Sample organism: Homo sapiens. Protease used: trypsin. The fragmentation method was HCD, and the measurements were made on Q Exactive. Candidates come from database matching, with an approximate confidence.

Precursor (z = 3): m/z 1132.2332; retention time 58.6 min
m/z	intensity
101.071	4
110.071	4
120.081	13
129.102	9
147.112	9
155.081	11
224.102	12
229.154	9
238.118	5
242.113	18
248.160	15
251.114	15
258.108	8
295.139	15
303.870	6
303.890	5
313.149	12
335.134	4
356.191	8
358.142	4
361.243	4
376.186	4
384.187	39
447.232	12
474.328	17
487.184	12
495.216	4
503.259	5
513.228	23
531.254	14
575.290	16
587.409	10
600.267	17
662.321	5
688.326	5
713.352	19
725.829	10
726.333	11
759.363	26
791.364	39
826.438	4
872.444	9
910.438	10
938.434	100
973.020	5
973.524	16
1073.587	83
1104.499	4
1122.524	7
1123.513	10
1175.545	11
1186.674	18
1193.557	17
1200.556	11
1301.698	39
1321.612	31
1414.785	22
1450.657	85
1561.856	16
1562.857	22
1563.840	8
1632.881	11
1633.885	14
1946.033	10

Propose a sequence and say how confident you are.
[Acetyl]-AHPVQSEFPSAQEPGSAAFLDLPEMEILLTK (prob. 99%)

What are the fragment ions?
101.071 = Q immonium, 110.071 = H immonium, 120.081 = F immonium, 129.102 = y1-H2O, 147.112 = y1, 155.081 = internal PG, 224.102 = internal PGS-H2O, 229.154 = y4-NH3^2, 242.113 = internal PGS, 248.160 = y2, 251.114 = b2, 258.108 = internal QE, 313.149 = internal PGSA, 358.142 = internal PEM, 361.243 = y3, 376.186 = internal FLD, 384.187 = internal PSAQ, 447.232 = b4, 474.328 = y4, 487.184 = internal PEME, 513.228 = internal PSAQE, 531.254 = internal PGSAAF, 575.290 = b5, 587.409 = y5, 600.267 = internal PEMEI, 662.321 = b6, 688.326 = internal PVQSEF, 713.352 = internal PEMEIL, 725.829 = b13^2, 726.333 = b13^2 isotope, 791.364 = b7, 910.438 = a8, 938.434 = b8, 973.020 = y18^2, 1073.587 = y9, 1104.499 = b10-H2O, 1122.524 = b10, 1175.545 = b11-H2O, 1186.674 = y10, 1193.557 = b11, 1301.698 = y11, 1321.612 = b12, 1414.785 = y12, 1450.657 = b13, 1561.856 = y13, 1562.857 = y13 isotope, 1632.881 = y14, 1633.885 = y14 isotope

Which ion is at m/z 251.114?
The signal at m/z 251.114 is annotated b2: the first 2 residues (AH), charge 1+.

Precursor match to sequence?
Since the calculated m/z is 1132.2340, the error works out to -0.7 ppm.

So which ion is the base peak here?
Ion: b8. m/z: 938.434. Corresponds to the first 8 residues (AHPVQSEF), charge 1+.